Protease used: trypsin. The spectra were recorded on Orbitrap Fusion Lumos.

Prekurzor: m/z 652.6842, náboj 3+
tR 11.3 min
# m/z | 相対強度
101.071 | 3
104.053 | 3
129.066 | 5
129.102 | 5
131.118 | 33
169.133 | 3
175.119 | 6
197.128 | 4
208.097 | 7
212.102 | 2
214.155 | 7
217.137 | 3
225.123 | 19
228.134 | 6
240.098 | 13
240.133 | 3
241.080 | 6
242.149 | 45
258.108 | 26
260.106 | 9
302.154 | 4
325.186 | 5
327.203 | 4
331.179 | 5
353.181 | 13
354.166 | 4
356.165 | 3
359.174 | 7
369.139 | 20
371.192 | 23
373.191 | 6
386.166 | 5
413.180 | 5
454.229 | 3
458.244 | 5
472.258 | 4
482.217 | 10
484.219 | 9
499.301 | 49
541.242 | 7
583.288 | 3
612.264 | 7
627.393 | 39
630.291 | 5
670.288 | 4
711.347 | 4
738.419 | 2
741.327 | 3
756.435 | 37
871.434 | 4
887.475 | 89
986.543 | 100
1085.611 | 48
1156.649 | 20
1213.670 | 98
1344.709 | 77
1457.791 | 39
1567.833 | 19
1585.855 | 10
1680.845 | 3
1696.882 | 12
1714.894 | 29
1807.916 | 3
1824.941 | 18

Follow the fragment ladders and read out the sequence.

A neutral mass of 1955.031 Da follows from the precursor at m/z 652.6842 with charge 3+.

y fragments, read from the C-terminus, starting with one water and one proton (19.018):
y1 175.119: +156.101 = R
y 499.301: +324.182 = residues not identified by this step
y 627.393: +128.092 = K
y 756.435: +129.042 = E
y 887.475: +131.040 = M
y 986.543: +99.068 = V
y 1085.611: +99.068 = V
y 1156.649: +71.038 = A
y 1213.670: +57.021 = G
y 1344.709: +131.039 = M
y 1457.791: +113.082 = L/I
y 1585.855: +128.064 = Q
y 1714.894: +129.039 = E
Spacing between the final y ion and MH+: 241.14 = possibly L/I + Q

b ladder as read from the N-terminus, with a proton (1.007) as the base:
b2 242.149: +241.142 = possibly L/I + Q
b3 371.192: +129.043 = E
b 871.434: +500.242 = residues not identified by this step

Sequence with mass gaps: [241.142 Da]EQLMGAVVMEK[324.182 Da]R. Leu and Ile weigh the same, so both are written L.

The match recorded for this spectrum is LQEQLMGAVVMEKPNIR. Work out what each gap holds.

LQ accounts for the 241.142 gap (calc. 241.143).
PNI accounts for the 324.182 gap (calc. 324.180).
The whole peptide comes to 1955.033 Da, against 1955.031 measured.

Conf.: 0.99
Peak labels:
* 175.119 = y1
* 499.301 = y4
* 627.393 = y5
* 756.435 = y6
* 887.475 = y7
* 986.543 = y8
* 1085.611 = y9
* 1156.649 = y10
* 1213.670 = y11
* 1344.709 = y12
* 1457.791 = y13
* 1585.855 = y14
* 1714.894 = y15
* 242.149 = b2
* 371.192 = b3
* 871.434 = b8
* 738.419 = y6-H2O
* 1567.833 = y14-H2O
* 1696.882 = y15-H2O
* 1824.941 = y16-H2O
* 225.123 = b2-NH3
* 353.181 = b3-H2O
* 354.166 = b3-NH3
* 214.155 = a2
* 129.066 = int GA
* 212.102 = int PN
* 228.134 = int NI
* 240.098 = int QE-H2O
* 258.108 = int QE
* 260.106 = int MGA
* 302.154 = int LMG
* 325.186 = int PNI
* 327.203 = int GAVV
* 359.174 = int MGAV
* 373.191 = int QLM
* 386.166 = int QEQ
* 101.071 = Imm-Q
* 104.053 = Imm-M